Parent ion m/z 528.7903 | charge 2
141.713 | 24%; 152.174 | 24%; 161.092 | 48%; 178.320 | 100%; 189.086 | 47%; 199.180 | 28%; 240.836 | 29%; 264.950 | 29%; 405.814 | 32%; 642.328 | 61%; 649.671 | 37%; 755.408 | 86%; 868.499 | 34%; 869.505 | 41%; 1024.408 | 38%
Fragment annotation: 642.328 = y5, 755.408 = y6 +L, 868.499 = y7 +I, 189.086 = b2 +ST, 161.092 = a2
Possible sequences:
1. STILFNAYK: 90%
Modified residues: none
Chemical formula: C50H77N11O14
Theoretical neutral mass: 1055.5651 Da
Matched intensity: 42%
Bonds covered: 3 of 8
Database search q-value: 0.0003
Source protein: Intraflagellar transport protein 52 homolog (IFT52, Q9Y366)
Precursor neutral mass: 1055.566 Da
Residues whose order the peaks leave open: S1-T2, F5-K9

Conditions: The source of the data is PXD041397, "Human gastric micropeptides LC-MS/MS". The analysed material came from Homo sapiens. The peptides result from digestion with trypsin. MS used: Orbitrap Fusion Lumos.